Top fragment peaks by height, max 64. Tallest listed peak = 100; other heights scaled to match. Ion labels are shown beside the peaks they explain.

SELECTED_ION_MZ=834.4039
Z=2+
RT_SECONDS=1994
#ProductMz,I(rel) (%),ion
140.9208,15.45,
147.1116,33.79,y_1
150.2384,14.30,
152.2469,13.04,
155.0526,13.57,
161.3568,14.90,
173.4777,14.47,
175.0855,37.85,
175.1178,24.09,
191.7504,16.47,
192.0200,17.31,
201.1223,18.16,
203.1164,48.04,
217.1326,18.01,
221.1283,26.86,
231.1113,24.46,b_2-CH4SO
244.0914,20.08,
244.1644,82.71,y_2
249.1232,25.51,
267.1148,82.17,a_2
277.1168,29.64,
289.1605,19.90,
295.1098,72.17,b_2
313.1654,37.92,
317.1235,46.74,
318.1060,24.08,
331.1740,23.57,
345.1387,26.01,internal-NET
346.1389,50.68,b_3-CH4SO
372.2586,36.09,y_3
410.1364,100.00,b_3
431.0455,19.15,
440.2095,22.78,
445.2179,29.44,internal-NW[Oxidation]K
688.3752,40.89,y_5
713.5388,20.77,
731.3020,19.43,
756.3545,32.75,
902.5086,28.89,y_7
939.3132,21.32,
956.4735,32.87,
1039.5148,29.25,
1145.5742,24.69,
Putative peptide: M[Oxidation]FDLNETINW[Oxidation]KPK, medium, 75%; else another sequence or form, very low, 25%

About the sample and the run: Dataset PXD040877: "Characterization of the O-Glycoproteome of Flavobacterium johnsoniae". The sample was sourced from Flavobacterium johnsoniae UW101. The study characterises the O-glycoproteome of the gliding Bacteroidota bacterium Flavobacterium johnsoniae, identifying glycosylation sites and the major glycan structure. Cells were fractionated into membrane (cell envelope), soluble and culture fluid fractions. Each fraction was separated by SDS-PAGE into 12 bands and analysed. Recorded for this sample: strain: UW101; material: soluble fraction; extract: SDS-PAGE gel bands, trypsin digest. Digested with trypsin. For these measurements the instrument was Orbitrap Fusion Lumos.